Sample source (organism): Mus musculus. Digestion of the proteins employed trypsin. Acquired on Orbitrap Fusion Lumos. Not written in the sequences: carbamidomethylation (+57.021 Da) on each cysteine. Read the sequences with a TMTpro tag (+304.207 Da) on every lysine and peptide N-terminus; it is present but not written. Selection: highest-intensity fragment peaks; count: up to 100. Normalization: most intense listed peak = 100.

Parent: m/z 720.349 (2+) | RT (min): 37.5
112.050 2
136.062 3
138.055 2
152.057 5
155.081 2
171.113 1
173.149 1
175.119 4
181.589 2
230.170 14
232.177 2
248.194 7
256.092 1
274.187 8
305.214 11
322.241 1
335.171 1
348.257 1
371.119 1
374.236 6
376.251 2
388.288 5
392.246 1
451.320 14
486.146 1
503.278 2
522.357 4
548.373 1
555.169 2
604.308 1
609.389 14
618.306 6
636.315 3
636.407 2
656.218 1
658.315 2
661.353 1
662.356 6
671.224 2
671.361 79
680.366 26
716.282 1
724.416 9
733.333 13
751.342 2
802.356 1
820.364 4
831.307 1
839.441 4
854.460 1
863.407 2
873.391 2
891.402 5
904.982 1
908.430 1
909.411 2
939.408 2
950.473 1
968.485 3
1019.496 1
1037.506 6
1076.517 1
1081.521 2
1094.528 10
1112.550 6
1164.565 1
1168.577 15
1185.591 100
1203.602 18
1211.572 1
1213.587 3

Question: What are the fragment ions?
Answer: 451.320 -> y1 +K; 522.357 -> y2 +A; 609.389 -> y3 +S; 724.416 -> y4 +D; 839.441 -> y5 +D; 968.485 -> y6 +E; 716.282 -> b3 +S(ph)ED; 831.307 -> b4 +D; 950.473 -> y6-H2O; 503.278 -> b2-H3PO4; 618.306 -> b3-H3PO4; 733.333 -> b4-H3PO4; 820.364 -> b5-H3PO4; 891.402 -> b6-H3PO4; 671.361 -> precursor-H3PO4^2; 305.214 -> intact tag

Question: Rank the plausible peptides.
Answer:
  S(ph)EDDSAK - 0.99